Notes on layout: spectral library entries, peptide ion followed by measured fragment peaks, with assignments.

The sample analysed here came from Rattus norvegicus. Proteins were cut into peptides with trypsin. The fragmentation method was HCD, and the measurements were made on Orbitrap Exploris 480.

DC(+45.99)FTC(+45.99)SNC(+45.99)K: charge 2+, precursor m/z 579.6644
114.055 3
120.081 100 imm. F
122.009 6
129.012 4
129.102 9 y1-H2O
130.065 3
130.086 3 y1-NH3
136.076 6
144.011 6
147.113 7 y1
157.097 3
159.092 6
169.133 2
170.060 3
171.022 8
175.119 4
176.107 6
180.102 12
183.149 3
189.033 26
197.129 3
199.180 5
201.124 4
202.082 3 int. SN
211.144 2
219.025 3
221.129 9 int. FT-CO
231.115 3 int. FT-H2O
237.036 66 a2
249.124 7 int. FT
251.052 2 int. TC(+45.99)
261.127 13
265.031 29 b2
269.077 6
272.169 3
296.110 10 y2
332.125 5
351.079 2 int. C(+45.99)SN
374.209 3
388.219 11
393.126 4 y3-NH3
410.152 8 y3
412.096 3 b3
438.647 4 y7-H2O++
480.159 4 y4-NH3
497.185 16 y4
513.143 3 b4
522.314 4
629.158 3 y5-NH3
641.399 2
646.181 41 y5
729.216 4 y6-H2O
730.204 3 y6-NH3
747.228 65 y6
757.215 4
786.377 19
876.285 6 y7-H2O
877.275 3 y7-NH3
894.297 34 y7
899.461 9
930.486 3
931.468 4
949.476 3
1046.504 3
Posterior probability: 99%

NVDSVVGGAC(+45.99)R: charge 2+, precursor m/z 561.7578
110.071 71
120.081 52
122.009 29
129.102 19
130.050 23
130.065 14
132.077 29
136.076 28
141.102 12
147.076 46
147.113 13
155.081 14
157.133 41
159.092 37
169.134 18
171.149 24
175.119 32 y1
185.128 25
186.124 97 a2
195.088 17
199.144 19
214.119 32 b2
226.082 17
235.119 12
243.108 19
296.073 23
297.119 30
306.159 14
416.186 13
464.250 30
475.240 16
476.226 17
493.253 17
509.196 40 y5
544.261 14
558.288 16
565.238 12
599.295 16
608.264 55 y6
646.326 24
647.328 31
674.388 21
675.391 27
678.321 24
697.403 13
707.331 17 y7
708.407 24
711.393 12
712.393 12
747.372 27
750.342 14
757.374 14
794.374 46
823.433 12
827.312 17
834.434 14
837.378 17
880.452 68
909.391 100 y9
924.529 28
938.424 42
969.534 13
984.461 30
1018.463 20
Posterior probability: 99%

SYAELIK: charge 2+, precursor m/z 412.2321
110.071 11
120.081 16
129.102 15 y1-H2O
130.086 8 y1-NH3
136.076 20 imm. Y
143.118 2
147.113 19 y1
157.097 14
157.133 4
173.129 9
175.119 7
178.086 6
183.149 4
185.091 4
187.144 7
199.180 11 int. LI-CO
201.087 9 int. AE
201.123 3
211.144 3
215.138 3 int. EL-CO
223.108 100 a2
227.174 3 int. LI
238.125 3
243.134 3 int. EL
244.165 4
251.103 10 b2
260.197 12 y2
299.172 3
303.177 3
311.659 3
314.171 23 int. AEL
368.244 4
373.282 6 y3
383.095 3
401.105 6
404.221 3
405.229 3
416.264 3
428.288 11
475.241 3
477.238 2 int. YAEL
483.257 2
502.323 7 y4
532.149 4
534.267 4
542.292 2
552.298 6
553.298 8
563.332 3
573.361 57 y5
598.259 4
599.312 10
602.352 5
609.308 4
621.321 3
622.313 8
638.424 11
654.417 3
665.350 2
666.377 3
712.399 3
722.408 3
723.405 9
736.431 6 y6
Posterior probability: 99%